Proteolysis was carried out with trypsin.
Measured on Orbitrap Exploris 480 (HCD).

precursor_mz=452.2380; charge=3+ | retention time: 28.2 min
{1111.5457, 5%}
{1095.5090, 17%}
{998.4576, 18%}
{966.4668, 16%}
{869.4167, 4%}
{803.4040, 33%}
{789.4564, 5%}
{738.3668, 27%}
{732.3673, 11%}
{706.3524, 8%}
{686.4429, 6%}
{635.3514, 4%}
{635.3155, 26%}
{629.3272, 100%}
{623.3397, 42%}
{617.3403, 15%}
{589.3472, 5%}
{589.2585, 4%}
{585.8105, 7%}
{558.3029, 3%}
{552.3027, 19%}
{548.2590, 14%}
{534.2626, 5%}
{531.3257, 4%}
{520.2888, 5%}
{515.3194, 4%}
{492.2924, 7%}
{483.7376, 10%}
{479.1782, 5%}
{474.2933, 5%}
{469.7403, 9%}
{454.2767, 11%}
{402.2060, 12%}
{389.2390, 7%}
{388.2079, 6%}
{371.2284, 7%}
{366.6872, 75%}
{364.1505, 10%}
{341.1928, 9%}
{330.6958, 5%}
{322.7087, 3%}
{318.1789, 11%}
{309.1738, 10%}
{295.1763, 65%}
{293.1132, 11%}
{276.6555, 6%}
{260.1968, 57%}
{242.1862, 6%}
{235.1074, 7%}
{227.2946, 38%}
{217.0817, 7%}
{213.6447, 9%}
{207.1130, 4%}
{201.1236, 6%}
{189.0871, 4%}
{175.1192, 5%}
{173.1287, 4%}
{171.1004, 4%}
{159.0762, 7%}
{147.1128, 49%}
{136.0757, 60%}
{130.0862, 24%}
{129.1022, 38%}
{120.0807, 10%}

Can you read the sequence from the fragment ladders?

The uncharged mass of the precursor at m/z 452.2380 (3+) is 1353.692 Da.

From the C-terminus, the y series, with water plus one proton (19.018) as its origin:
y1 147.1128: +128.0950 = K
y2 260.1968: +113.0840 = L/I
y3 389.2390: +129.0422 = E
y4 552.3027: +163.0637 = Y
y5 623.3397: +71.0370 = A
y6 738.3668: +115.0271 = D
Last y ion to MH+: 616.33 = unidentified residues

Beginning at a proton (1.007), read the b ions from the N-terminus:
b ion 341.1928: +340.1855 = unidentified residues
b ion 454.2767: +113.0839 = L/I
b ion 617.3403: +163.0636 = Y
b ion 732.3673: +115.0270 = D
b ion 803.4040: +71.0367 = A
b ion 966.4668: +163.0628 = Y
b ion 1095.5090: +129.0422 = E
From the last b ion to the whole peptide (MH+ - H2O): 241.18 = a gap that could be K + L/I

These steps get as far as [gap 340.1855]LYDAYELK, leaving the gaps open. L = Leu or Ile.

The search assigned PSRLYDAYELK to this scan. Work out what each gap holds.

340.1855 = PSR (calculated 340.186)
Its calculated mass is 1353.693 Da, and the precursor gives 1353.692.

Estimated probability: 0.99
What each peak is:
129.1022  y1-H2O
130.0862  y1-NH3
136.0757  Imm-Y
147.1128  y1
171.1004  b3^2
207.1130  internal AY-CO
235.1074  internal AY
242.1862  y2-H2O
260.1968  y2
276.6555  y4^2
293.1132  internal YE
309.1738  b5^2
341.1928  b3
364.1505  internal AYE
366.6872  b6^2
371.2284  y3-H2O
389.2390  y3
402.2060  b7^2
454.2767  b4
479.1782  internal DAYE
483.7376  b8^2
520.2888  internal SRLY
548.2590  b9^2
552.3027  y4
585.8105  y9^2
589.3472  a5
617.3403  b5
623.3397  y5
629.3272  y10^2
732.3673  b6
738.3668  y6
803.4040  b7
966.4668  b8
1095.5090  b9